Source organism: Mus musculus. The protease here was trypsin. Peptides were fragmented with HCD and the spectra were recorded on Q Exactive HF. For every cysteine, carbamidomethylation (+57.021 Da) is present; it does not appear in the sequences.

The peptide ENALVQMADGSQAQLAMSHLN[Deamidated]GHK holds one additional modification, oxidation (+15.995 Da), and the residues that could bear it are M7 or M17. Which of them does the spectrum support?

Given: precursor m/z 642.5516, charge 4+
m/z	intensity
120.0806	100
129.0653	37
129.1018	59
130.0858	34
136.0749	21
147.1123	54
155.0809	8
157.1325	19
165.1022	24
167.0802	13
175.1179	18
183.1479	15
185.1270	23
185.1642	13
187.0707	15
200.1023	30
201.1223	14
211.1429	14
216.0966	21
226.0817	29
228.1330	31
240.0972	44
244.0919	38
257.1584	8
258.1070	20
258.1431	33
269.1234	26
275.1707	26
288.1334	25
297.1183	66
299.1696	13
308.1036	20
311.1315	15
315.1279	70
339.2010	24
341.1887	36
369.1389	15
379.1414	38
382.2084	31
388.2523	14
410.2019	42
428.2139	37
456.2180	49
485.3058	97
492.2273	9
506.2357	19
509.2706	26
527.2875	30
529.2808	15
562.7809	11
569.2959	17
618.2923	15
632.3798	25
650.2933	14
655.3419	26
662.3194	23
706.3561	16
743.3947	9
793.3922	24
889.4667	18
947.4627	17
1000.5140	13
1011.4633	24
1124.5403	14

The peptide is ENALVQMADGSQAQLAM[Oxidation]SHLN[Deamidated]GHK; the site is M17. M17, not M7, is consistent with y9^2 at 506.2357, y12^2 at 662.3194 and y9 at 1011.4633.

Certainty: near certain, 98%
Explained peaks:
y1-H2O	129.1018
y1-NH3	130.0858
y1	147.1123
int AL-CO	157.1325
int AL	185.1270
int AD	187.0707
int QA	200.1023
a2	216.0966
b2-H2O	226.0817
int VQ	228.1330
b2	244.0919
b3-H2O	297.1183
int NAL	299.1696
b3	315.1279
y3	341.1887
b4-H2O	410.2019
b4	428.2139
y4	456.2180
y9^2	506.2357
b5-H2O	509.2706
b5	527.2875
y10^2	562.7809
y5	569.2959
y11-NH3^2	618.2923
b6	655.3419
y12^2	662.3194
y6	706.3561
y7	793.3922
y9-CH4SO	947.4627
y9	1011.4633
y10	1124.5403